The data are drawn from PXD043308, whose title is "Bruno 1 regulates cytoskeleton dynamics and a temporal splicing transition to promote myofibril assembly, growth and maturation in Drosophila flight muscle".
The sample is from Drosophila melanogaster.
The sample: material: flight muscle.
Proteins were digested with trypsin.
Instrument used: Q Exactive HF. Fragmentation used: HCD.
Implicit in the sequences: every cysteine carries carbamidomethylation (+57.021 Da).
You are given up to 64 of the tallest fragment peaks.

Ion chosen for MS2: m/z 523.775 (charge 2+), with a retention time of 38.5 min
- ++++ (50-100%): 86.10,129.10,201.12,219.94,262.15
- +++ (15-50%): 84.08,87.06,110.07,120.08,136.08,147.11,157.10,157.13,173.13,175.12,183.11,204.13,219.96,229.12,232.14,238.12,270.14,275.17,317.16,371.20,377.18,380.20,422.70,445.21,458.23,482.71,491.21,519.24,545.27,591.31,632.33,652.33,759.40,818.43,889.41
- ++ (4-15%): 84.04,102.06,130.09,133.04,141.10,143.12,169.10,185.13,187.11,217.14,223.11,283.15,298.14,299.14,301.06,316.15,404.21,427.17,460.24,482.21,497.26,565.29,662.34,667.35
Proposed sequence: VESVIDEAGK
Conf.: 99%
Chemical formula: C44H75N11O18 | Share of listed intensity explained: 40% | Species: Drosophila melanogaster | Precursor neutral mass: 1045.535 Da
Fragment annotation:
84.04  Imm-E-H2O
84.08  Imm-K-NH3
86.10  Imm-L/I
102.06  Imm-E
129.10  y1-H2O
130.09  y1-NH3
147.11  y1
187.11  y2-NH3
201.12  a2
204.13  y2
229.12  b2
275.17  y3
298.14  b3-H2O
316.15  b3
404.21  y4
519.24  y5
632.33  y6
818.43  y8